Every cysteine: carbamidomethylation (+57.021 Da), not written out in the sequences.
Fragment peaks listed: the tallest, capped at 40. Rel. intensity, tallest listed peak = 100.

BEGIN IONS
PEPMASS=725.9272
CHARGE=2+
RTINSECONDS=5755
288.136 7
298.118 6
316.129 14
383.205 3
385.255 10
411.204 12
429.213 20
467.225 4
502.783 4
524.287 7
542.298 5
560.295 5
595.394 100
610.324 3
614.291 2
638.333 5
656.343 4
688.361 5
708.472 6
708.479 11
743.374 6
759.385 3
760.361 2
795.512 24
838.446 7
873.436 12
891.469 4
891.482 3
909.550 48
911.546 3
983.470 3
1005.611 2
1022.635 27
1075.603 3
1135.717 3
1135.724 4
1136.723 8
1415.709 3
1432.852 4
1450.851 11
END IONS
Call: EWIINSIPLPLR (very high, 99%)
Formula: C69H111N17O17; Bonds covered: 7 of 11; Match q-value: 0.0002
Fragment annotation: 595.394 is y5, 909.550 is y8, 1022.635 is y9, 795.512 is y7, 429.213 is b3, 316.129 is b2, 411.204 is b3-H2O, 708.479 is y6, 1450.851 is parent, 385.255 is y3, 524.287 is b4-H2O, 838.446 is b7-H2O, 288.136 is a2, 298.118 is b2-H2O, 743.374 is b6, 542.298 is b4, 638.333 is b5-H2O, 656.343 is b5, 1135.717 is y10, 1005.611 is y9-NH3
Probable second peptide in the scan: IQNQLFFIATQNAQAWQR (3+), giving 560.295 is y4, 759.385 is y6, 873.436 is y7, 891.469 is b7

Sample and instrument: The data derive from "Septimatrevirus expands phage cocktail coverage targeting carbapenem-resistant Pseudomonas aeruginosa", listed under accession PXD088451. The protein sample was treated with trypsin for digestion. Instrument = timsTOF HT.